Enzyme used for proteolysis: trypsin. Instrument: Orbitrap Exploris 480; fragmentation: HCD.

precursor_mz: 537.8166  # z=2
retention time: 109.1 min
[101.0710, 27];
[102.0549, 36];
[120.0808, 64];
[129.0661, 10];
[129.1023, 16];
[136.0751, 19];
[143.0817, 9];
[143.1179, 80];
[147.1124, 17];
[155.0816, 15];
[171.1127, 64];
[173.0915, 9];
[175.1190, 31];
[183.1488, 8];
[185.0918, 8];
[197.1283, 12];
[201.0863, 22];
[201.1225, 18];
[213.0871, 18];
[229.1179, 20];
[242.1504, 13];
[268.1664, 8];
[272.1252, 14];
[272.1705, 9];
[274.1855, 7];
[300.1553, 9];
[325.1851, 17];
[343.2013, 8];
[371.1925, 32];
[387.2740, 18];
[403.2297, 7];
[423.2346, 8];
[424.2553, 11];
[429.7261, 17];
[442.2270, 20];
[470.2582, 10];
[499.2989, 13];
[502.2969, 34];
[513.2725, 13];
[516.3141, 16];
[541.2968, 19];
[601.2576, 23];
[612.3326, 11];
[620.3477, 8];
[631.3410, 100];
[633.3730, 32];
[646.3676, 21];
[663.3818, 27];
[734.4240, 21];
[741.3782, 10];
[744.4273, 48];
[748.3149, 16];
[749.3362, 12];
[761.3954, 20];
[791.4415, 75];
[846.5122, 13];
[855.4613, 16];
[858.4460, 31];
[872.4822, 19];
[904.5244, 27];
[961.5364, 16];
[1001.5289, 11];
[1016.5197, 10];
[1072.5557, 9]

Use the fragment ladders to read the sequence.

The precursor, m/z 537.8166 with charge state 2+, has neutral mass 1073.619 Da.

In the y series, reading runs from the C-terminus and begins at water plus a proton (19.018):
y1 175.1190: +156.1012 = R
y3 403.2297: +228.1107 = possibly D + L/I, or E + V, or M + P (order not shown)
y4 516.3141: +113.0844 = L/I
y5 663.3818: +147.0677 = F
y6 734.4240: +71.0422 = A
y7 791.4415: +57.0175 = G
y8 904.5244: +113.0829 = L/I
From the end of the y ladder to the whole peptide (MH+): 170.10 = possibly A + V, or G + L/I (order not shown)

These steps get as far as {170.10}LGAFL{228.1107}R, leaving the gaps open. Read L as L or I.

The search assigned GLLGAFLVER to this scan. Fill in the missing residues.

The gap of 170.10 is GL, calculated 170.106.
The gap of 228.1107 is VE, calculated 228.111.
Its calculated mass is 1073.623 Da, and the precursor gives 1073.619.

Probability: 99%
Annotation: 102.0549: immonium E, 120.0808: immonium F, 143.1179: a2, 171.1127: b2, 175.1190: y1, 403.2297: y3, 516.3141: y4, 663.3818: y5, 734.4240: y6, 791.4415: y7, 904.5244: y8
Probable co-eluting peptide: VAAEVAAEQIEDLVR, 3+, precursor 538.29. Ions: 242.1504: b3, 274.1855: y2, 371.1925: b4, 387.2740: y3, 470.2582: b5, 502.2969: y4, 541.2968: b6, 612.3326: b7, 631.3410: y5, 741.3782: b8, 744.4273: y6, 872.4822: y7, 1001.5289: y8, 1072.5557: y9